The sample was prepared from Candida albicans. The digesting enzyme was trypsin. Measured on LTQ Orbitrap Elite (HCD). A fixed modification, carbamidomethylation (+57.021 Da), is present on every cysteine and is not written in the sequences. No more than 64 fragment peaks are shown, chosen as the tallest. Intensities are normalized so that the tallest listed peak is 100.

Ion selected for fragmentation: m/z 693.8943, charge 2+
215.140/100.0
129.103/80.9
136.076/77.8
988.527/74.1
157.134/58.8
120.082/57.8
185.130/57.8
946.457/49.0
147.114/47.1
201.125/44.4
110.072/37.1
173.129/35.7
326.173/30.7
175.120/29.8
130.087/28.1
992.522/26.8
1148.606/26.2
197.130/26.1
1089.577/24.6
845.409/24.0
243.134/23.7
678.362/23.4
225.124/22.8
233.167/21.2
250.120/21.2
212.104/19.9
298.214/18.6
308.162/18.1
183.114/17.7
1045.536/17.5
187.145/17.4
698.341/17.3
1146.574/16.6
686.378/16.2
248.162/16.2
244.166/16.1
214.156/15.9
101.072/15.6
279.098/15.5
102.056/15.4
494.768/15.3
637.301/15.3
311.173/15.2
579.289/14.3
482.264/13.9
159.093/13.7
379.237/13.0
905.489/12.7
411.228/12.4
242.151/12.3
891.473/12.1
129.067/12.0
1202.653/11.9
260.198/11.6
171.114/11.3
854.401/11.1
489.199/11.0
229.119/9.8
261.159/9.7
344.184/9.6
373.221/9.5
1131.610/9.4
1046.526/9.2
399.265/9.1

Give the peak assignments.
mz,ion
988.527,y8
157.134,a2
120.082,F immonium
185.130,b2
175.120,y1
1089.577,y9
678.362,y5
298.214,b3
101.072,Q immonium
102.056,E immonium
494.768,y8(2+)
311.173,int. PNV
579.289,y4
891.473,y7
1202.653,y10
399.265,b4

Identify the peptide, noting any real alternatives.
AIITPNVVEFQR, probability 99%
Further peaks fit a co-eluting peptide: ELTVTFTDAYTK/2 at m/z 694.86, with y1 147.114, b2 243.134, y2 248.162, b3 344.184, y3 411.228, y4 482.264, y6 698.341, y7 845.409, y8 946.457, y10 1146.574